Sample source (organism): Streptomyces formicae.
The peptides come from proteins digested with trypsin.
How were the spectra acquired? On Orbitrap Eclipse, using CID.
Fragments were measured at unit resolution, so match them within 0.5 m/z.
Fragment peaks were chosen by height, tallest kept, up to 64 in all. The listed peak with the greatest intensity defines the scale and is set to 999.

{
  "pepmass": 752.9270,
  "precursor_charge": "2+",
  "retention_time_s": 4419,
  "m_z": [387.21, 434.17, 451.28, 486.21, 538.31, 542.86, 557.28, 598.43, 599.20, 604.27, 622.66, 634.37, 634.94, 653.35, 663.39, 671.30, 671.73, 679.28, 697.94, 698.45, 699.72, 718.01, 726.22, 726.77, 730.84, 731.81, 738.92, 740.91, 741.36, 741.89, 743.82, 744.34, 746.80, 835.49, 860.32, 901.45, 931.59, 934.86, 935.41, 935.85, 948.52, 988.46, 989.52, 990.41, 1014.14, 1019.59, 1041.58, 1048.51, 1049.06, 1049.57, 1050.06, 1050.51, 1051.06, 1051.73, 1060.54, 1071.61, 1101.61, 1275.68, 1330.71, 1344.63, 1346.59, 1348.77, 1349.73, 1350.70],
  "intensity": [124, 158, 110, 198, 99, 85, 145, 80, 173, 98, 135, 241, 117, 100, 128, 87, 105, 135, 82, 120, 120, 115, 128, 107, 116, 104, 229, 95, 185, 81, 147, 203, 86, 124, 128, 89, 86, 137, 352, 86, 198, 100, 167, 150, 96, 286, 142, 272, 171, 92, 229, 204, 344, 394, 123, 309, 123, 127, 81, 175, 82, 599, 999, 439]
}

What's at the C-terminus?
Arginine (R).

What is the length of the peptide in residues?
11 amino acid residues.

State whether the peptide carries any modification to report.
Reportable modification: yes; a TMTpro tag on the N-terminus and carbamidomethylation on C4.

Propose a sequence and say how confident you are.
[+304.2071]-EGLC[+57.0215]AIAPLTR - 99%

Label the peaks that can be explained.
  1071.61 y10
  1019.59 b7
  486.21 y4
  948.52 b6
  741.36 y7
  434.17 b1
  743.82 prec-H2O++
  557.28 y5
  835.49 b5
  451.28 y8++
  653.35 y6-NH3
  604.27 b3
  901.45 y8
  1330.71 b10

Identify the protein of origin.
Polyketide chain length factor (KY5_6668c, A0A291QJK1), residues 29 to 39.

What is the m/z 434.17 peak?
The ion at m/z 434.17 is b1, corresponding to the first residue (E), charge 1+.